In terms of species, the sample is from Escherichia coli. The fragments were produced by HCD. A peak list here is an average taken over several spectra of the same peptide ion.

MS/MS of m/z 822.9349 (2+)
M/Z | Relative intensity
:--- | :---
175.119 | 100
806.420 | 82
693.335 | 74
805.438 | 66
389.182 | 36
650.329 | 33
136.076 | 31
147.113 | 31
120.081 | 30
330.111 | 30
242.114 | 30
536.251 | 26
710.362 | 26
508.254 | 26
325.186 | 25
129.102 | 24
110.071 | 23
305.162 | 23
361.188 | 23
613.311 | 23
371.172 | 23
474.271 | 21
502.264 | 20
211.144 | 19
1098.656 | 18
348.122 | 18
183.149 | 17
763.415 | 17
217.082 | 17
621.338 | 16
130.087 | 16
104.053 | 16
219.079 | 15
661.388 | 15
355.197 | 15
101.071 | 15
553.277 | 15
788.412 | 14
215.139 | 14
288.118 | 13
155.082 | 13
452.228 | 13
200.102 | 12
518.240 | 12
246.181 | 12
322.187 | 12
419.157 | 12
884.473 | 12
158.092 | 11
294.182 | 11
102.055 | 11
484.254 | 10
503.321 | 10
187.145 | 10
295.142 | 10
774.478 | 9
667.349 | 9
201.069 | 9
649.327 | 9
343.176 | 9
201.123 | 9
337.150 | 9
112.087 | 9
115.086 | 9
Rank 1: MSEAQPQVISATGVVK [secure]
Molecular formula: C70H121N19O24S | Calculated monoisotopic mass: 1643.8553 Da | Cleavages seen: 9 of 15 | Source protein: Cation efflux system protein CusF (cusF, P77214) | Residues: 30-45 | Species: Escherichia coli | Order not shown by the fragments: M1-S2, P6-V8, S10-A11, T12-V14
What each peak is: 101.071: Q immonium | 102.055: E immonium | 104.053: M immonium | 129.102: y(1)-H2O | 130.087: y(1)-NH3 | 147.113: y(1) | 201.069: b(2)-H2O | 219.079: b(2) | 246.181: y(2) | 330.111: b(3)-H2O | 348.122: b(3) | 419.157: b(4) | 503.321: y(5) | 661.388: y(7) | 774.478: y(8) | 1098.656: y(11)